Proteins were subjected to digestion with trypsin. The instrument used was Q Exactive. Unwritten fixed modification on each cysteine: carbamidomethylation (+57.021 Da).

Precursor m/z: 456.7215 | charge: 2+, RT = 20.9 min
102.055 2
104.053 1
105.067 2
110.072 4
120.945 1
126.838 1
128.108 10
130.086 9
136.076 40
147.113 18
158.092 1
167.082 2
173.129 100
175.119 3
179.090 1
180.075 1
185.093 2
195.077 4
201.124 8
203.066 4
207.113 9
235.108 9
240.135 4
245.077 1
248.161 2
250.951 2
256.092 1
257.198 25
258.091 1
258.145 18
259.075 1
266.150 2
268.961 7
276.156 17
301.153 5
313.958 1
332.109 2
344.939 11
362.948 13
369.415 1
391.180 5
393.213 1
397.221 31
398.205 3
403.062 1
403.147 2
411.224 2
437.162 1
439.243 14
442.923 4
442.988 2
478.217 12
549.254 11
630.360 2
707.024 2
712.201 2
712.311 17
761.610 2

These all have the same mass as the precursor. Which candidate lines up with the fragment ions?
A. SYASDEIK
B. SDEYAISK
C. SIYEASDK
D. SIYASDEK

Best fit: D

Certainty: very high, 99%
Assigned peaks: 102.055 imm. E, 130.086 y1-NH3, 136.076 imm. Y, 147.113 y1, 173.129 a2, 201.124 b2, 203.066 internal SD, 207.113 internal YA-CO, 235.108 internal YA, 245.077 internal DE, 258.145 y2-H2O, 276.156 y2, 332.109 internal SDE, 391.180 y3, 403.147 internal ASDE, 478.217 y4, 549.254 y5, 712.311 y6